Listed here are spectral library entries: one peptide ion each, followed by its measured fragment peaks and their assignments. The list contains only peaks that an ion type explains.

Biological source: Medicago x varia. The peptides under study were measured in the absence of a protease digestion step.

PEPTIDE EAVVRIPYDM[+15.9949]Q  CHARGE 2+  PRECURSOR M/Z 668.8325
555.3246(100)[b5] 376.1499(76)[int(PYD)] 136.0756(75)[immonium Y] 147.0762(57)[y1] 201.0870(55)[b2]
173.0919(49)[a2] 1043.5527(48)[b9] 537.3136(41)[b5-H2O] 294.1112(37)[y2] 130.0496(35)[y1-NH3]
263.0696(31)[int(DM[+15.9949])] 300.1550(28)[b3] 230.1127(25)[y2-CH4SO] 345.1404(23)[y3-CH4SO] 605.2540(21)[y5-CH4SO]
183.0763(18)[b2-H2O] 1025.5416(16)[b9-H2O] 874.4384(13)[y7-CH4SO] 409.1396(13)[y3] 527.3285(13)[a5]
650.3947(12)[b6-H2O] 282.1449(11)[b3-H2O] 523.1837(11)[int(PYDM[+15.9949])]
Reliability: 0.99

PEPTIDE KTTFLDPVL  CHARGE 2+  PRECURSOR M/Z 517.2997
706.3762(100)[b6] 132.1016(46)[y1] 591.3491(42)[b5] 169.1335(31)[int(PV-CO)] 478.2683(24)[b4]
120.0805(18)[immonium F] 688.3643(18)[b6-H2O] 249.1235(17)[int(TF)] 563.3566(17)[a5] 197.1281(15)[int(PV)]
185.0918(13)[int(DP-CO)] 902.4955(9)[b8] 221.1281(9)[int(TF-CO)] 573.3353(8)[b5-H2O] 332.1589(8)[int(TTF-H2O)]
477.2317(8)[int(TFLD)] 350.1681(8)[int(TTF)] 376.1865(8)[int(FLD)] 678.3755(7)[a6] 212.1409(7)[b2-H2O]
213.0861(7)[int(DP)] 231.1698(6)[y2] 312.1571(6)[int(DPV)] 362.2036(5)[int(TFL)] 328.2209(5)[y3]
230.1483(4)[b2]
Reliability: 0.99

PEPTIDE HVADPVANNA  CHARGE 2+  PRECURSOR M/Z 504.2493
423.1985(100)[b4] 237.1349(55)[b2] 209.1399(54)[a2] 520.2516(53)[b5] 110.0711(52)[immonium H]
619.3206(25)[b6] 290.1613(17)[b3-H2O] 187.0715(16)[y2-NH3] 301.1144(14)[y3-NH3] 186.0875(14)[y2-H2O]
308.1723(12)[b3] 690.3580(12)[b7] 405.1890(12)[b4-H2O] 204.0982(11)[y2] 169.1335(9)[int(PV-CO)]
591.3280(8)[a6] 492.2582(7)[a5] 197.1287(7)[int(PV)] 229.0931(6)[int(NN)] 260.6296(6)[b5++]
Reliability: 0.99

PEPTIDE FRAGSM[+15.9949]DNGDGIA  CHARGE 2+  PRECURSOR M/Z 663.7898
1060.4453(100)[b11-CH4SO] 1003.4236(74)[b10-CH4SO] 1124.4452(49)[b11] 717.3317(43)[b7-CH4SO] 287.1505(40)[b2-NH3]
781.3302(32)[b7] 1067.4200(30)[b10] 304.1768(24)[b2] 666.3035(19)[b6] 519.2690(18)[b5]
432.2354(16)[b4] 230.0777(14)[int(GDG)] 491.2742(12)[a5] 831.3763(11)[b8-CH4SO] 203.1393(11)[y2]
895.3685(10)[b8] 888.3917(8)[b9-CH4SO] 501.2589(8)[b5-H2O] 1107.4247(8)[b11-NH3] 476.7025(8)[b9++]
Reliability: 0.99